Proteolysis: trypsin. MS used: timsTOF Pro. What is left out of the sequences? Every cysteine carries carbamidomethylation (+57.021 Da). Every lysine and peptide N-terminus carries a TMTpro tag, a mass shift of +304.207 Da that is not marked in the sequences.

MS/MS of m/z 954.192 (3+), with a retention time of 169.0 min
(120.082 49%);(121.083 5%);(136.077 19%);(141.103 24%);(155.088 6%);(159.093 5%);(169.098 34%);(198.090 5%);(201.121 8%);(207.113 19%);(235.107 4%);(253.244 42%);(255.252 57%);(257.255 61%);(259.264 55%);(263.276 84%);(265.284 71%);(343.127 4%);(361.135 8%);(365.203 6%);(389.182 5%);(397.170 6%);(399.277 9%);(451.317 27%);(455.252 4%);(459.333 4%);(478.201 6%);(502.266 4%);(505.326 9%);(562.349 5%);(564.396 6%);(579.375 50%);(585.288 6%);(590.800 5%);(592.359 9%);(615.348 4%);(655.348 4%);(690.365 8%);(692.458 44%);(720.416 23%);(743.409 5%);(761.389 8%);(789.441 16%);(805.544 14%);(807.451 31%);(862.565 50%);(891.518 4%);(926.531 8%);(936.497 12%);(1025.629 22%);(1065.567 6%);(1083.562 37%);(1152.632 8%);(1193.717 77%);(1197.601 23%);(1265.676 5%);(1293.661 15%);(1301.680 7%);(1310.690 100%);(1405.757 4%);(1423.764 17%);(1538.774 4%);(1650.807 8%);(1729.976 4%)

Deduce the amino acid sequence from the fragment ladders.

Charge 3+ and m/z 954.192 put the neutral mass of the precursor at 2859.554 Da.

With water plus a proton (19.018) as the starting point, the y ladder from the C-terminus reads:
y1 451.317: +432.299 = K(+304.21)
y2 579.375: +128.058 = Q
y3 692.458: +113.083 = L/I
y4 805.544: +113.086 = L/I
y5 862.565: +57.021 = G
y6 1025.629: +163.064 = Y
y8 1193.717: +168.088 = a gap, perhaps A + P
Step from the last y ion to MH+: 1666.84 = an open gap

Take a proton (1.007) as the start and read the b series from the N-terminus:
b2 505.326: +504.319 = a gap, perhaps L/I + S, or T + V, after taking off the terminal +304.21
b3 592.359: +87.033 = S
b4 720.416: +128.057 = Q
b5 807.451: +87.035 = S
b7 1083.562: +276.111 = a gap, perhaps E + F
b8 1197.601: +114.039 = N
b9 1310.690: +113.089 = L/I
b10 1423.764: +113.074 = L/I
b11 1538.774: +115.010 = D

From b 1538.774, y 1193.717 and the neutral mass: 129.08 = E

That gives <504.319>SQS<276.111>NLLDE<168.088>YGLLQK; these steps do not settle the rest. L stands for leucine or isoleucine, which have the same mass.

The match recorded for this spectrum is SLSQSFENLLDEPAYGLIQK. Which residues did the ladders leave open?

Gap 504.319 -> [+304.2071]-SL (504.323)
Gap 276.111 -> FE (276.111)
Gap 168.088 -> PA (168.090)
Total: 2859.552 Da calculated, 2859.554 Da from the precursor.

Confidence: 99%
Labelled peaks: 451.317 y1, 579.375 y2, 692.458 y3, 805.544 y4, 862.565 y5, 1025.629 y6, 1193.717 y8, 505.326 b2, 592.359 b3, 720.416 b4, 807.451 b5, 1083.562 b7, 1197.601 b8, 1310.690 b9, 1423.764 b10, 1538.774 b11, 562.349 y2-NH3, 789.441 b5-H2O, 936.497 b6-H2O, 1293.661 b9-NH3, 1405.757 b10-H2O, 1650.807 b12-NH3, 141.103 internal PA-CO, 169.098 internal PA, 201.121 internal LS, 207.113 internal SF-CO, 235.107 internal SF, 389.182 internal PAYG, 502.266 internal PAYGL, 615.348 internal PAYGLI, 120.082 imm. F, 136.077 imm. Y